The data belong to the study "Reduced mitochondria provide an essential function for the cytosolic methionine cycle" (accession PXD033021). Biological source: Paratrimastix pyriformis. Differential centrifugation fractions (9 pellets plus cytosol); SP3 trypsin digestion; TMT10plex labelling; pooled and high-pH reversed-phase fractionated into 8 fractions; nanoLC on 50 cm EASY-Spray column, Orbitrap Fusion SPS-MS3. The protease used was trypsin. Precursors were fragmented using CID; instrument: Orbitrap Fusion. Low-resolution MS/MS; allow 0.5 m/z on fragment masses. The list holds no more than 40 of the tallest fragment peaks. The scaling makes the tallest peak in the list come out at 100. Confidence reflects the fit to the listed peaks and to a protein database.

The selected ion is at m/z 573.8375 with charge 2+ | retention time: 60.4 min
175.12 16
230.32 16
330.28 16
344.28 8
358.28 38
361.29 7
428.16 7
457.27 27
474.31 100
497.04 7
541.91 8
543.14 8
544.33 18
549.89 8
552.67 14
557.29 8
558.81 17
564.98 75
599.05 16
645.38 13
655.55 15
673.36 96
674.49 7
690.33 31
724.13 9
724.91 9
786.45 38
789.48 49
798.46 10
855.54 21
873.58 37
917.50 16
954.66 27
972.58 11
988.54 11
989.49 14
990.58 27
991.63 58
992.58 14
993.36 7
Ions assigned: 175.12 = y1, 330.28 = a1, 344.28 = y3-NH3, 358.28 = b1, 361.29 = y3, 457.27 = b2, 474.31 = y4, 544.33 = b3, 564.98 = p-H2O^2, 645.38 = a4, 673.36 = b4, 674.49 = b4+i, 690.33 = y6, 786.45 = b5, 789.48 = y7, 855.54 = b6-H2O, 873.58 = b6, 972.58 = b7
Shortlist:
1) (+229.16)-QVSEISVR [0.99]
Monoisotopic mass: 1145.6607 Da; Precursor mass error: -0.2 ppm; Matched intensity: 65%; Backbone bonds with an ion: 7 of 7; Species: Paratrimastix pyriformis; Residues whose order the peaks leave open: none